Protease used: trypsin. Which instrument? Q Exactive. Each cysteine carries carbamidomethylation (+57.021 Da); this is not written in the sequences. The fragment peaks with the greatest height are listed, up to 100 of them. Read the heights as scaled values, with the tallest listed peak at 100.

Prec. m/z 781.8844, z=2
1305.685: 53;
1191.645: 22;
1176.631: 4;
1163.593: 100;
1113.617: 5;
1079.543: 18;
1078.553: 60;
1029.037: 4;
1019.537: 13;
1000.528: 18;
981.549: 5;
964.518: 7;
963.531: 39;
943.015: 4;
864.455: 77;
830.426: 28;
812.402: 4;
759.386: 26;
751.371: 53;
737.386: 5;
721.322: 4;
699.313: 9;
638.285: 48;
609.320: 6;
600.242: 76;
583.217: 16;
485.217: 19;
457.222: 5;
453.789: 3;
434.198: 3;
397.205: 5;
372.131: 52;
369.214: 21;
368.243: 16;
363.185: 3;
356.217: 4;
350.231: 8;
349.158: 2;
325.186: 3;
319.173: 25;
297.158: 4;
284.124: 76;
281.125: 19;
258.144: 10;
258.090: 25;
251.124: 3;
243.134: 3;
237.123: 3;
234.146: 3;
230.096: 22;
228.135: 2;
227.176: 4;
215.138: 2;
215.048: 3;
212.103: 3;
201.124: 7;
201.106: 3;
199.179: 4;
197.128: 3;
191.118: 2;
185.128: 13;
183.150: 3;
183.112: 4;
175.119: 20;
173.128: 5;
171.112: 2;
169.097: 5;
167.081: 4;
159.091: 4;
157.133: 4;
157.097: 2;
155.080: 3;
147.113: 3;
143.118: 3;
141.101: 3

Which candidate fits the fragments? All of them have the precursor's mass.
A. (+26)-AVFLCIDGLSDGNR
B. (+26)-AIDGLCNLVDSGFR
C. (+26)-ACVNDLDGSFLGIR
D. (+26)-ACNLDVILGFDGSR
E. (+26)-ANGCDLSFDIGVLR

D

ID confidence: fairly high, 90%
Peaks accounted for: 143.118 is LG-28 internal | 171.112 is LG internal | 175.119 is y1 | 199.179 is IL-28 internal | 227.176 is IL internal | 228.135 is NL internal | 230.096 is a2 | 258.090 is b2 | 319.173 is y3 | 372.131 is b3 | 434.198 is y4 | 457.222 is a4 | 485.217 is b4 | 583.217 is b5-17 | 600.242 is b5 | 638.285 is y6 | 699.313 is b6 | 751.371 is y7 | 812.402 is b7 | 864.455 is y8 | 963.531 is y9 | 1078.553 is y10 | 1191.645 is y11 | 1305.685 is y12